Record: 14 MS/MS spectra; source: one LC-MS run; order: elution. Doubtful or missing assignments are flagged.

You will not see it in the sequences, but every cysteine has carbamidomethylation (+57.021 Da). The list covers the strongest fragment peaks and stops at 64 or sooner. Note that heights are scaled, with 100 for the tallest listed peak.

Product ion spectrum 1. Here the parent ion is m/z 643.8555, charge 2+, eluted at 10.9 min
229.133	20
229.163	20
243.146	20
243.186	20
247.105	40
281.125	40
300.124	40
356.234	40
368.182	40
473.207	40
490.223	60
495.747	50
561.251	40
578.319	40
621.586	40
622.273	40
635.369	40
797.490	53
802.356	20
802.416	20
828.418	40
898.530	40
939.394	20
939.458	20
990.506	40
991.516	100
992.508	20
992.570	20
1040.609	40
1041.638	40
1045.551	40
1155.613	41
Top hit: LKNIGTVATAANN
How sure: 90%
PTMs: none
Elemental formula: C54H95N17O19
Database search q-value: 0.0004
Peak labels:
229.133	20	n/a
229.163	20	n/a
243.146	20	n/a
243.186	20	n/a
247.105	40	y2
281.125	40	n/a
300.124	40	n/a
356.234	40	b3
368.182	40	n/a
473.207	40	y5-NH3
490.223	60	y5
495.747	50	n/a
561.251	40	n/a
578.319	40	y12-H2O++
621.586	40	n/a
622.273	40	n/a
635.369	40	n/a
797.490	53	b8
802.356	20	n/a
802.416	20	n/a
828.418	40	n/a
898.530	40	b9
939.394	20	n/a
939.458	20	n/a
990.506	40	n/a
991.516	100	n/a
992.508	20	n/a
992.570	20	n/a
1040.609	40	b11
1041.638	40	n/a
1045.551	40	n/a
1155.613	41	y12-H2O

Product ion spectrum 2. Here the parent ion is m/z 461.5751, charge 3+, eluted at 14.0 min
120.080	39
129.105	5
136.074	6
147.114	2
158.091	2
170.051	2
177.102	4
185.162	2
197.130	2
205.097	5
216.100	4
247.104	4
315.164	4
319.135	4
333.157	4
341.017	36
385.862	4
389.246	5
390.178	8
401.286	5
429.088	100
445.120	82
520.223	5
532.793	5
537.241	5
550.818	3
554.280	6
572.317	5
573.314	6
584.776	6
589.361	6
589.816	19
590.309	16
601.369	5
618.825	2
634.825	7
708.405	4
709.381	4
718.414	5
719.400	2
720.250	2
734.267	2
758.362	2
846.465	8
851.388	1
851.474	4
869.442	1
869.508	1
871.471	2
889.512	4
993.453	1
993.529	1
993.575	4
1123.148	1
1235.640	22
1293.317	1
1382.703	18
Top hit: FGNAFQESLNKK
How sure: 99%
PTMs: none
Elemental formula: C62H95N17O19
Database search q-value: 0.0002
Peak labels:
120.080	39	imm. F
129.105	5	n/a
136.074	6	n/a
147.114	2	y1
158.091	2	n/a
170.051	2	n/a
177.102	4	a2
185.162	2	n/a
197.130	2	n/a
205.097	5	b2
216.100	4	n/a
247.104	4	n/a
315.164	4	SLN internal
319.135	4	b3
333.157	4	NAF internal
341.017	36	n/a
385.862	4	n/a
389.246	5	y3
390.178	8	b4
401.286	5	n/a
429.088	100	n/a
445.120	82	n/a
520.223	5	b5-NH3
532.793	5	y9++
537.241	5	b5
550.818	3	n/a
554.280	6	n/a
572.317	5	n/a
573.314	6	n/a
584.776	6	n/a
589.361	6	y5
589.816	19	y10++
590.309	16	n/a
601.369	5	n/a
618.825	2	n/a
634.825	7	n/a
708.405	4	n/a
709.381	4	n/a
718.414	5	y6
719.400	2	n/a
720.250	2	n/a
734.267	2	n/a
758.362	2	n/a
846.465	8	y7
851.388	1	n/a
851.474	4	n/a
869.442	1	n/a
869.508	1	n/a
871.471	2	n/a
889.512	4	n/a
993.453	1	n/a
993.529	1	y8
993.575	4	n/a
1123.148	1	n/a
1235.640	22	y11
1293.317	1	n/a
1382.703	18	p

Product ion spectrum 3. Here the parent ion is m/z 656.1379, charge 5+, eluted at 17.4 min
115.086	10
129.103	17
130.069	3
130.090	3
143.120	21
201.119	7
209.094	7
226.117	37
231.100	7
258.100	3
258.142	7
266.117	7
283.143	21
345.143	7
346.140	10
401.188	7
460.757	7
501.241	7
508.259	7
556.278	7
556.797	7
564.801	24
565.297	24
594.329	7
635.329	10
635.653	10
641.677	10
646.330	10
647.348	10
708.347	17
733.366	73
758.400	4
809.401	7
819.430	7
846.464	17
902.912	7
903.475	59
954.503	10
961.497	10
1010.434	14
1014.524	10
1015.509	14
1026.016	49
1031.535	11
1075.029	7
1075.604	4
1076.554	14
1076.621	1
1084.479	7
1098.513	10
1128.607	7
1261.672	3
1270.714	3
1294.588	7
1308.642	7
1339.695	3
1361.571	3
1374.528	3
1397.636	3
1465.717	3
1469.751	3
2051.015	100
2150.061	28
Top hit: NKEEKKPISAVDEHESVEVPQGLSEQLEK
How sure: 90%
PTMs: none
Elemental formula: C140H230N38O52
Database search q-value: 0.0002
Peak labels:
115.086	10	n/a
129.103	17	y1-H2O
130.069	3	y2-NH3++
130.090	3	n/a
143.120	21	n/a
201.119	7	n/a
209.094	7	n/a
226.117	37	b2-NH3
231.100	7	n/a
258.100	3	n/a
258.142	7	y2-H2O
266.117	7	n/a
283.143	21	n/a
345.143	7	n/a
346.140	10	n/a
401.188	7	n/a
460.757	7	n/a
501.241	7	n/a
508.259	7	n/a
556.278	7	y10-NH3++
556.797	7	n/a
564.801	24	y10++
565.297	24	n/a
594.329	7	n/a
635.329	10	n/a
635.653	10	n/a
641.677	10	n/a
646.330	10	y5
647.348	10	n/a
708.347	17	n/a
733.366	73	y6
758.400	4	n/a
809.401	7	n/a
819.430	7	n/a
846.464	17	y7
902.912	7	n/a
903.475	59	y8
954.503	10	n/a
961.497	10	n/a
1010.434	14	n/a
1014.524	10	y9-NH3
1015.509	14	n/a
1026.016	49	n/a
1031.535	11	y9
1075.029	7	b19++
1075.604	4	n/a
1076.554	14	n/a
1076.621	1	n/a
1084.479	7	n/a
1098.513	10	n/a
1128.607	7	y10
1261.672	3	n/a
1270.714	3	n/a
1294.588	7	n/a
1308.642	7	n/a
1339.695	3	b12
1361.571	3	n/a
1374.528	3	n/a
1397.636	3	n/a
1465.717	3	n/a
1469.751	3	n/a
2051.015	100	n/a
2150.061	28	n/a

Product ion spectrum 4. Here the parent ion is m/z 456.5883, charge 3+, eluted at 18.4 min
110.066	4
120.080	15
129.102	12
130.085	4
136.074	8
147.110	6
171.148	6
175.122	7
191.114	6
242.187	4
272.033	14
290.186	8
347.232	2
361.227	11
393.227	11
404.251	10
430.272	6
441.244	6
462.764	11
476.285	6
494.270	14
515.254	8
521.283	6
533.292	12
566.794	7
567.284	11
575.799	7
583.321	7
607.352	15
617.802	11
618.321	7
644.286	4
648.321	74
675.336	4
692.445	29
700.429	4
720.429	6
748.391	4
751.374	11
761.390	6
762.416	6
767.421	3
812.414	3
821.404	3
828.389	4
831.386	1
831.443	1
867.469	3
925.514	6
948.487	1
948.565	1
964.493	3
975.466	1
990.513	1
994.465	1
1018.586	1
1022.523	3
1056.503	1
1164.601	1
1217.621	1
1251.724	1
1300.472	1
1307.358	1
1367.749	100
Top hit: HLKDIIDEVSAK
How sure: 99%
PTMs: none
Elemental formula: C60H102N16O20
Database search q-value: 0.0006
Peak labels:
110.066	4	n/a
120.080	15	n/a
129.102	12	y1-H2O
130.085	4	y1-NH3
136.074	8	n/a
147.110	6	y1
171.148	6	n/a
175.122	7	n/a
191.114	6	n/a
242.187	4	n/a
272.033	14	n/a
290.186	8	n/a
347.232	2	n/a
361.227	11	b3-H2O
393.227	11	n/a
404.251	10	y4
430.272	6	n/a
441.244	6	n/a
462.764	11	n/a
476.285	6	n/a
494.270	14	b4
515.254	8	n/a
521.283	6	n/a
533.292	12	y5
566.794	7	b10-H2O++
567.284	11	b10-NH3++
575.799	7	b10++
583.321	7	n/a
607.352	15	b5
617.802	11	n/a
618.321	7	n/a
644.286	4	n/a
648.321	74	y6
675.336	4	n/a
692.445	29	n/a
700.429	4	n/a
720.429	6	b6
748.391	4	n/a
751.374	11	n/a
761.390	6	y7
762.416	6	n/a
767.421	3	n/a
812.414	3	n/a
821.404	3	n/a
828.389	4	n/a
831.386	1	n/a
831.443	1	n/a
867.469	3	n/a
925.514	6	n/a
948.487	1	n/a
948.565	1	n/a
964.493	3	b8
975.466	1	n/a
990.513	1	n/a
994.465	1	n/a
1018.586	1	n/a
1022.523	3	n/a
1056.503	1	n/a
1164.601	1	n/a
1217.621	1	n/a
1251.724	1	n/a
1300.472	1	n/a
1307.358	1	n/a
1367.749	100	p

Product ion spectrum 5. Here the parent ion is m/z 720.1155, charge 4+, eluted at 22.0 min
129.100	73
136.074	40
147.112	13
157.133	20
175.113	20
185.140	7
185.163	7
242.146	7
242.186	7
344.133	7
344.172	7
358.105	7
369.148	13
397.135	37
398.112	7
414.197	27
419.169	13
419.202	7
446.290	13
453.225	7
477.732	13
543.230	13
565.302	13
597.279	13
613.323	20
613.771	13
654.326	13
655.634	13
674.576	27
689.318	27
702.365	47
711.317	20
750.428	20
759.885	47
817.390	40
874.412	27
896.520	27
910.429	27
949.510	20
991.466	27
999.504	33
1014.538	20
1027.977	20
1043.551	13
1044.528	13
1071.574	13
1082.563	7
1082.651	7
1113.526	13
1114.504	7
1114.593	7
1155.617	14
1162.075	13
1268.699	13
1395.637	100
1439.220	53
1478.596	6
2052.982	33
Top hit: ALKDQGLVAYANDHNITVHDWNQVR
How sure: 90%
PTMs: none
Elemental formula: C126H193N39O39
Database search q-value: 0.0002
Peak labels:
129.100	73	n/a
136.074	40	imm. Y
147.112	13	n/a
157.133	20	a2
175.113	20	n/a
185.140	7	n/a
185.163	7	n/a
242.146	7	n/a
242.186	7	n/a
344.133	7	n/a
344.172	7	n/a
358.105	7	n/a
369.148	13	n/a
397.135	37	n/a
398.112	7	n/a
414.197	27	DQGL internal
419.169	13	n/a
419.202	7	n/a
446.290	13	n/a
453.225	7	n/a
477.732	13	y7++
543.230	13	n/a
565.302	13	n/a
597.279	13	n/a
613.323	20	b6
613.771	13	n/a
654.326	13	n/a
655.634	13	n/a
674.576	27	n/a
689.318	27	n/a
702.365	47	y5
711.317	20	n/a
750.428	20	n/a
759.885	47	y12++
817.390	40	y6
874.412	27	y14++
896.520	27	b9
910.429	27	n/a
949.510	20	n/a
991.466	27	y16++
999.504	33	n/a
1014.538	20	n/a
1027.977	20	n/a
1043.551	13	n/a
1044.528	13	n/a
1071.574	13	n/a
1082.563	7	n/a
1082.651	7	n/a
1113.526	13	n/a
1114.504	7	n/a
1114.593	7	n/a
1155.617	14	n/a
1162.075	13	n/a
1268.699	13	n/a
1395.637	100	n/a
1439.220	53	p++
1478.596	6	n/a
2052.982	33	y17

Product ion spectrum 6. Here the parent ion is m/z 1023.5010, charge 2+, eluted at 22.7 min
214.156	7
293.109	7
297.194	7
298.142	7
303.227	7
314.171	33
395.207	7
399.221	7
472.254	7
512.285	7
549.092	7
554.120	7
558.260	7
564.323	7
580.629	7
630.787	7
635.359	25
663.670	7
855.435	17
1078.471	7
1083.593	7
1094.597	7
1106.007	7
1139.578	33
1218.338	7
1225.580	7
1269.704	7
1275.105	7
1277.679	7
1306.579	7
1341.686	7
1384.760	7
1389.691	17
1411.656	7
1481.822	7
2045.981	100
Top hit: LAEIDDSYANVGYAFNRK
How sure: 90%
PTMs: none
Elemental formula: C91H136N24O30
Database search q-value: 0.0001
Peak labels:
214.156	7	n/a
293.109	7	n/a
297.194	7	n/a
298.142	7	n/a
303.227	7	n/a
314.171	33	b3
395.207	7	n/a
399.221	7	n/a
472.254	7	n/a
512.285	7	n/a
549.092	7	n/a
554.120	7	n/a
558.260	7	n/a
564.323	7	y4
580.629	7	n/a
630.787	7	n/a
635.359	25	y5
663.670	7	n/a
855.435	17	y7
1078.471	7	n/a
1083.593	7	n/a
1094.597	7	n/a
1106.007	7	n/a
1139.578	33	y10
1218.338	7	n/a
1225.580	7	n/a
1269.704	7	n/a
1275.105	7	n/a
1277.679	7	n/a
1306.579	7	n/a
1341.686	7	n/a
1384.760	7	n/a
1389.691	17	y12
1411.656	7	b13
1481.822	7	n/a
2045.981	100	p

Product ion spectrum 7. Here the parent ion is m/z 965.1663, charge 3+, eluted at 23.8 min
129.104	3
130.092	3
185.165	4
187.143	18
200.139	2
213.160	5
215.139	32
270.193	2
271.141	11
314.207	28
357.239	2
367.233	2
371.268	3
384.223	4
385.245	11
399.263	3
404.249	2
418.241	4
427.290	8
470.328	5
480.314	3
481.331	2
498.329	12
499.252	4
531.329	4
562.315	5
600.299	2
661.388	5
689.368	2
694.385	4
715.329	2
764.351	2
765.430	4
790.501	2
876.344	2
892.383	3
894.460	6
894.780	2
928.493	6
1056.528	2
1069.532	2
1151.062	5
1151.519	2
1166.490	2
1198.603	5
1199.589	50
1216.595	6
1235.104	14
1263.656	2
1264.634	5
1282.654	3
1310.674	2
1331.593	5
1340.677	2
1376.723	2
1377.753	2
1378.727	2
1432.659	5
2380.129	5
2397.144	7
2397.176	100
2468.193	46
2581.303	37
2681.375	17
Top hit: TLVIAPYYTTHEQLSEEEKVASGVTK
How sure: 90%
PTMs: none
Elemental formula: C129H205N31O44
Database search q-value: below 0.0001
Peak labels:
129.104	3	y1-H2O
130.092	3	n/a
185.165	4	n/a
187.143	18	a2
200.139	2	n/a
213.160	5	n/a
215.139	32	b2
270.193	2	n/a
271.141	11	n/a
314.207	28	b3
357.239	2	n/a
367.233	2	n/a
371.268	3	n/a
384.223	4	n/a
385.245	11	n/a
399.263	3	n/a
404.249	2	y4
418.241	4	n/a
427.290	8	b4
470.328	5	n/a
480.314	3	b5-H2O
481.331	2	n/a
498.329	12	b5
499.252	4	n/a
531.329	4	n/a
562.315	5	y6
600.299	2	n/a
661.388	5	y7
689.368	2	n/a
694.385	4	n/a
715.329	2	n/a
764.351	2	n/a
765.430	4	n/a
790.501	2	n/a
876.344	2	n/a
892.383	3	n/a
894.460	6	n/a
894.780	2	n/a
928.493	6	n/a
1056.528	2	n/a
1069.532	2	n/a
1151.062	5	n/a
1151.519	2	n/a
1166.490	2	n/a
1198.603	5	y21++
1199.589	50	n/a
1216.595	6	n/a
1235.104	14	n/a
1263.656	2	y12
1264.634	5	n/a
1282.654	3	n/a
1310.674	2	n/a
1331.593	5	n/a
1340.677	2	n/a
1376.723	2	y13
1377.753	2	n/a
1378.727	2	n/a
1432.659	5	n/a
2380.129	5	n/a
2397.144	7	n/a
2397.176	100	n/a
2468.193	46	n/a
2581.303	37	n/a
2681.375	17	n/a

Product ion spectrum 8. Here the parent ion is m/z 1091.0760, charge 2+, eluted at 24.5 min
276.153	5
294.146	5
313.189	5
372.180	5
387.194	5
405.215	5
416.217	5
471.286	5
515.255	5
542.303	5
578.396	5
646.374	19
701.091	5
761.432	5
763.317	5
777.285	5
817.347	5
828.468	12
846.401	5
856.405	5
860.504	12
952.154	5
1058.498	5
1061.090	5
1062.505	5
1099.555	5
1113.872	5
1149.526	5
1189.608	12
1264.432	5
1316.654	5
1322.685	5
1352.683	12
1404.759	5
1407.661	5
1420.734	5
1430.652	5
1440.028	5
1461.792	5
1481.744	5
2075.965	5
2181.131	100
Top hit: LSSAVGWKYETVVDKLEEK
How sure: 90%
PTMs: none
Elemental formula: C99H157N23O32
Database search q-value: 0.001
Peak labels:
276.153	5	y2
294.146	5	n/a
313.189	5	n/a
372.180	5	n/a
387.194	5	n/a
405.215	5	n/a
416.217	5	n/a
471.286	5	n/a
515.255	5	n/a
542.303	5	n/a
578.396	5	n/a
646.374	19	y5
701.091	5	n/a
761.432	5	n/a
763.317	5	n/a
777.285	5	n/a
817.347	5	n/a
828.468	12	n/a
846.401	5	n/a
856.405	5	n/a
860.504	12	n/a
952.154	5	n/a
1058.498	5	n/a
1061.090	5	n/a
1062.505	5	n/a
1099.555	5	n/a
1113.872	5	n/a
1149.526	5	n/a
1189.608	12	n/a
1264.432	5	n/a
1316.654	5	n/a
1322.685	5	n/a
1352.683	12	y11
1404.759	5	n/a
1407.661	5	n/a
1420.734	5	b13
1430.652	5	n/a
1440.028	5	n/a
1461.792	5	n/a
1481.744	5	n/a
2075.965	5	n/a
2181.131	100	p

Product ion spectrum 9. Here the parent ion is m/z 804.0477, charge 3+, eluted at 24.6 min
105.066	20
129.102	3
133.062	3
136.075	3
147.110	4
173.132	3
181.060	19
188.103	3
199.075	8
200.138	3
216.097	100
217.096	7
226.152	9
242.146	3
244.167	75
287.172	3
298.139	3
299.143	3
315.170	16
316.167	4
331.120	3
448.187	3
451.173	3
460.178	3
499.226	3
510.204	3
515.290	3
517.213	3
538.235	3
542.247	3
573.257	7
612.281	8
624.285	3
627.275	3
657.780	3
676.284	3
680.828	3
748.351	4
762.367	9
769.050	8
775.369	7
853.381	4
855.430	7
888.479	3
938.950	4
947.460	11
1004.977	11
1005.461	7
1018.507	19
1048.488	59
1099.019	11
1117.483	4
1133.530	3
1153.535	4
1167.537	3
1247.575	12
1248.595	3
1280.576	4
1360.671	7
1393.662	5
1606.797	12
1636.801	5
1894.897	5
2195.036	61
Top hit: SQVSDQELYLNDYGPWRDPK
How sure: 99%
PTMs: none
Elemental formula: C107H156N28O36
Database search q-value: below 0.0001
Peak labels:
105.066	20	n/a
129.102	3	y1-H2O
133.062	3	n/a
136.075	3	imm. Y
147.110	4	y1
173.132	3	n/a
181.060	19	n/a
188.103	3	a2
199.075	8	b2-NH3
200.138	3	n/a
216.097	100	b2
217.096	7	n/a
226.152	9	y2-H2O
242.146	3	n/a
244.167	75	y2
287.172	3	a3
298.139	3	b3-NH3
299.143	3	n/a
315.170	16	b3
316.167	4	n/a
331.120	3	n/a
448.187	3	n/a
451.173	3	n/a
460.178	3	n/a
499.226	3	n/a
510.204	3	n/a
515.290	3	y4
517.213	3	n/a
538.235	3	n/a
542.247	3	n/a
573.257	7	n/a
612.281	8	n/a
624.285	3	y10++
627.275	3	b6-H2O
657.780	3	n/a
676.284	3	n/a
680.828	3	y11++
748.351	4	n/a
762.367	9	y12++
769.050	8	n/a
775.369	7	n/a
853.381	4	n/a
855.430	7	y7
888.479	3	n/a
938.950	4	y15-NH3++
947.460	11	y15++
1004.977	11	y16++
1005.461	7	n/a
1018.507	19	y8
1048.488	59	y17++
1099.019	11	n/a
1117.483	4	n/a
1133.530	3	y9
1153.535	4	y19-NH3++
1167.537	3	n/a
1247.575	12	y10
1248.595	3	n/a
1280.576	4	n/a
1360.671	7	y11
1393.662	5	n/a
1606.797	12	n/a
1636.801	5	y13
1894.897	5	n/a
2195.036	61	y18

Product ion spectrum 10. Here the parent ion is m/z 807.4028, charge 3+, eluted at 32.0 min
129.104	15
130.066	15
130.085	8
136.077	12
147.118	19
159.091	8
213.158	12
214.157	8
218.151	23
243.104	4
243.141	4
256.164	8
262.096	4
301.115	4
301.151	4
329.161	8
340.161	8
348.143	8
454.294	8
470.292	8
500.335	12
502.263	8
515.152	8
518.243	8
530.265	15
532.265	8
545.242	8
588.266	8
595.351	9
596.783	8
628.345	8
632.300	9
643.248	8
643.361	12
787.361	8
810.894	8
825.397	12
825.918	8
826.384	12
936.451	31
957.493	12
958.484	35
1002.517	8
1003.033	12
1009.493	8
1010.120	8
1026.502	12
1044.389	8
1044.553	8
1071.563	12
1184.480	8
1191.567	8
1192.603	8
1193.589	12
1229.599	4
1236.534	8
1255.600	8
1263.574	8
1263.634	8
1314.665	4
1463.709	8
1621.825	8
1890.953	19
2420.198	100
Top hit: (ac)-MDKLLQWSIAQQSGDKEAMAK
How sure: 90%
PTMs: acetylation on the N-terminus
Elemental formula: C104H170N28O34S2
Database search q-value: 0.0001
Peak labels:
129.104	15	y1-H2O
130.066	15	n/a
130.085	8	y1-NH3
136.077	12	n/a
147.118	19	n/a
159.091	8	imm. W
213.158	12	n/a
214.157	8	n/a
218.151	23	y2
243.104	4	n/a
243.141	4	n/a
256.164	8	n/a
262.096	4	n/a
301.115	4	n/a
301.151	4	GDK internal
329.161	8	n/a
340.161	8	n/a
348.143	8	n/a
454.294	8	n/a
470.292	8	n/a
500.335	12	n/a
502.263	8	n/a
515.152	8	n/a
518.243	8	n/a
530.265	15	b4
532.265	8	n/a
545.242	8	n/a
588.266	8	y11-NH3++
595.351	9	n/a
596.783	8	y11++
628.345	8	n/a
632.300	9	y12++
643.248	8	n/a
643.361	12	b5
787.361	8	n/a
810.894	8	n/a
825.397	12	y15++
825.918	8	n/a
826.384	12	n/a
936.451	31	y9
957.493	12	b7
958.484	35	n/a
1002.517	8	y18++
1003.033	12	n/a
1009.493	8	n/a
1010.120	8	n/a
1026.502	12	b8-H2O
1044.389	8	n/a
1044.553	8	n/a
1071.563	12	n/a
1184.480	8	n/a
1191.567	8	n/a
1192.603	8	n/a
1193.589	12	n/a
1229.599	4	n/a
1236.534	8	n/a
1255.600	8	n/a
1263.574	8	n/a
1263.634	8	n/a
1314.665	4	n/a
1463.709	8	y14
1621.825	8	n/a
1890.953	19	y17
2420.198	100	p

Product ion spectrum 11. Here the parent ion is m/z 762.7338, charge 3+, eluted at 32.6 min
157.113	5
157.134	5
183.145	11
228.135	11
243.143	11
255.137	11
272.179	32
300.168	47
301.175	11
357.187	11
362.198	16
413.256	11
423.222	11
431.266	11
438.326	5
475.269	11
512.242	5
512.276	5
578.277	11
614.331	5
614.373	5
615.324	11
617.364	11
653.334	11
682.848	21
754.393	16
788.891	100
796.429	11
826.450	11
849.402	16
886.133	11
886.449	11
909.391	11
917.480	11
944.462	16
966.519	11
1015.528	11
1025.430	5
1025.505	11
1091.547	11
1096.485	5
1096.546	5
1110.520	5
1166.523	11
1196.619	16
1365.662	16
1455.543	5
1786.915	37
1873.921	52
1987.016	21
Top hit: WLISPIPDPLEEAAAAHATQR
How sure: 90%
PTMs: none
Elemental formula: C103H160N28O31
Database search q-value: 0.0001
Peak labels:
157.113	5	n/a
157.134	5	n/a
183.145	11	n/a
228.135	11	n/a
243.143	11	n/a
255.137	11	n/a
272.179	32	a2
300.168	47	b2
301.175	11	n/a
357.187	11	n/a
362.198	16	n/a
413.256	11	b3
423.222	11	PIPD internal
431.266	11	n/a
438.326	5	n/a
475.269	11	y4
512.242	5	n/a
512.276	5	n/a
578.277	11	n/a
614.331	5	n/a
614.373	5	n/a
615.324	11	n/a
617.364	11	n/a
653.334	11	n/a
682.848	21	y13++
754.393	16	y7
788.891	100	y15++
796.429	11	n/a
826.450	11	n/a
849.402	16	n/a
886.133	11	n/a
886.449	11	n/a
909.391	11	n/a
917.480	11	n/a
944.462	16	n/a
966.519	11	n/a
1015.528	11	n/a
1025.430	5	n/a
1025.505	11	y10
1091.547	11	n/a
1096.485	5	n/a
1096.546	5	n/a
1110.520	5	n/a
1166.523	11	n/a
1196.619	16	n/a
1365.662	16	n/a
1455.543	5	n/a
1786.915	37	y17
1873.921	52	y18
1987.016	21	y19

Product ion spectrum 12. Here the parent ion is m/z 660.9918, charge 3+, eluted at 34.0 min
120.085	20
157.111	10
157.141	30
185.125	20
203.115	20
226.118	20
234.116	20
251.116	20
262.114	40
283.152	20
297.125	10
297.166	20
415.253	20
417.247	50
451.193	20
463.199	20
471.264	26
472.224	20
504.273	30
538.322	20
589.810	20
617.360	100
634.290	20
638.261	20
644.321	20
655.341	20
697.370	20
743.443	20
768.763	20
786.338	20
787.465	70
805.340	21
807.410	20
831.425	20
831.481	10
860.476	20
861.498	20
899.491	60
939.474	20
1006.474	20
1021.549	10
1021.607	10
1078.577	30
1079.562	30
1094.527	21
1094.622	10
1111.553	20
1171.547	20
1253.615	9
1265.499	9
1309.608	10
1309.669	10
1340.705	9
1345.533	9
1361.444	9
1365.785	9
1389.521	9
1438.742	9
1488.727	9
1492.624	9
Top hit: NFTYFMVGSM(ox)GLLSAAGAK
How sure: 60%
Other contenders: NFTYFM(ox)VGSMGLLSAAGAK, 30%
The site of the modification is ambiguous.
Peak labels (top candidate):
120.085	20	n/a
157.111	10	n/a
157.141	30	n/a
185.125	20	n/a
203.115	20	n/a
226.118	20	n/a
234.116	20	n/a
251.116	20	n/a
262.114	40	b2
283.152	20	n/a
297.125	10	n/a
297.166	20	n/a
415.253	20	n/a
417.247	50	y5
451.193	20	n/a
463.199	20	n/a
471.264	26	n/a
472.224	20	n/a
504.273	30	y6
538.322	20	n/a
589.810	20	n/a
617.360	100	y7
634.290	20	n/a
638.261	20	n/a
644.321	20	n/a
655.341	20	n/a
697.370	20	n/a
743.443	20	n/a
768.763	20	n/a
786.338	20	b6-H2O
787.465	70	y9
805.340	21	n/a
807.410	20	n/a
831.425	20	n/a
831.481	10	n/a
860.476	20	n/a
861.498	20	n/a
899.491	60	n/a
939.474	20	n/a
1006.474	20	n/a
1021.549	10	y11
1021.607	10	n/a
1078.577	30	y12
1079.562	30	n/a
1094.527	21	n/a
1094.622	10	n/a
1111.553	20	n/a
1171.547	20	n/a
1253.615	9	n/a
1265.499	9	n/a
1309.608	10	n/a
1309.669	10	n/a
1340.705	9	n/a
1345.533	9	n/a
1361.444	9	n/a
1365.785	9	n/a
1389.521	9	n/a
1438.742	9	n/a
1488.727	9	n/a
1492.624	9	n/a

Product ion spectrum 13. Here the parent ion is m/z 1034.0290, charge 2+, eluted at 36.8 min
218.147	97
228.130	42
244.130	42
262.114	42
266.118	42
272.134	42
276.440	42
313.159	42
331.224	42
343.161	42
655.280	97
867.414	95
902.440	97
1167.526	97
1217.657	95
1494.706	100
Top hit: (ac)-SAAAESKYSEEVLSELLAK
How sure: 60%
Peak labels:
218.147	97	y2
228.130	42	n/a
244.130	42	a3
262.114	42	n/a
266.118	42	n/a
272.134	42	n/a
276.440	42	n/a
313.159	42	n/a
331.224	42	n/a
343.161	42	b4
655.280	97	n/a
867.414	95	n/a
902.440	97	n/a
1167.526	97	n/a
1217.657	95	y11
1494.706	100	b14

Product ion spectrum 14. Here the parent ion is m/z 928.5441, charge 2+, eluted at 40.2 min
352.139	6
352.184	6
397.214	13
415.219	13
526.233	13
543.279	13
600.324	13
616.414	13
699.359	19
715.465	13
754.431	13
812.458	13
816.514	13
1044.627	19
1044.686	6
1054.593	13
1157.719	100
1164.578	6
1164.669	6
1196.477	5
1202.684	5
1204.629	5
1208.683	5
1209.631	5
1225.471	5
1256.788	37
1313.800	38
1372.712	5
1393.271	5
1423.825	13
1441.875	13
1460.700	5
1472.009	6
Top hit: ALTEQGVIDLTVATIALK
How sure: 90%
PTMs: none
Elemental formula: C83H146N20O27
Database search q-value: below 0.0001
Peak labels:
352.139	6	n/a
352.184	6	n/a
397.214	13	b4-H2O
415.219	13	b4
526.233	13	n/a
543.279	13	b5
600.324	13	n/a
616.414	13	y6
699.359	19	b7
715.465	13	y7
754.431	13	n/a
812.458	13	b8
816.514	13	y8
1044.627	19	y10
1044.686	6	n/a
1054.593	13	n/a
1157.719	100	y11
1164.578	6	n/a
1164.669	6	n/a
1196.477	5	n/a
1202.684	5	n/a
1204.629	5	n/a
1208.683	5	n/a
1209.631	5	n/a
1225.471	5	n/a
1256.788	37	y12
1313.800	38	y13
1372.712	5	n/a
1393.271	5	n/a
1423.825	13	y14-H2O
1441.875	13	y14
1460.700	5	n/a
1472.009	6	n/a

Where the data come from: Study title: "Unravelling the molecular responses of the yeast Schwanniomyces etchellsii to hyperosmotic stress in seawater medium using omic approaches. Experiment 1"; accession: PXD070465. The sample: organism: Schwanniomyces etchellsii; strain: CECT 11406; material: yeast cells. Protease for the digest: trypsin. The instrument in this experiment was TripleTOF 6600+.